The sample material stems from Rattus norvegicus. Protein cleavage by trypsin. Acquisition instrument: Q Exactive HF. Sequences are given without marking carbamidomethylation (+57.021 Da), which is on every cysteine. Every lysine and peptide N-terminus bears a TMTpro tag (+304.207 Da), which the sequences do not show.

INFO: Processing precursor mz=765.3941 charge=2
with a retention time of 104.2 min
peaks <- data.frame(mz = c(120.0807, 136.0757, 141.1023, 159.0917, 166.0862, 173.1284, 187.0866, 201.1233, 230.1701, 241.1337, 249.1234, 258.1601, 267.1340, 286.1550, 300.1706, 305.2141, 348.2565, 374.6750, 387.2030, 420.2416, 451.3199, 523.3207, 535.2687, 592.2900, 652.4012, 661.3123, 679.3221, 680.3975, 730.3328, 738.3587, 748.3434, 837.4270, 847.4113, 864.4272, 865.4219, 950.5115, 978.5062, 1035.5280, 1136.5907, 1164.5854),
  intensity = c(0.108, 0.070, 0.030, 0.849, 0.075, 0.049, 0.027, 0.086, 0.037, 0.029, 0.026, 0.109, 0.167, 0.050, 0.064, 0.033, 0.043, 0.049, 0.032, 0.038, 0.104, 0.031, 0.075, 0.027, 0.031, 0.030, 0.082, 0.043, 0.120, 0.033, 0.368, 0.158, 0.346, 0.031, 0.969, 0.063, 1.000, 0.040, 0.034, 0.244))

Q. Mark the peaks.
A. imm F 120.0807, imm W 159.0917, y1 166.0862, int. VT-CO 173.1284, int. VT 201.1233, y2-H2O 249.1234, int. WV-CO 258.1601, y2 267.1340, int. WV 286.1550, int. IW 300.1706, intact tag 305.2141, int. WVT 387.2030, b1 420.2416, b2 535.2687, b3 592.2900, b4-H2O 661.3123, b4 679.3221, b5-H2O 748.3434, a6 837.4270, b6-H2O 847.4113, b6 865.4219, a7 950.5115, b7 978.5062, a8 1136.5907, b8 1164.5854

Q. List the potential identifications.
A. DDGSSVIWVTF
Posterior probability: 99%
Other possibilities: none found

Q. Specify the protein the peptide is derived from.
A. Coactosin-like protein (Cotl1, B0BNA5), residues 19 to 29.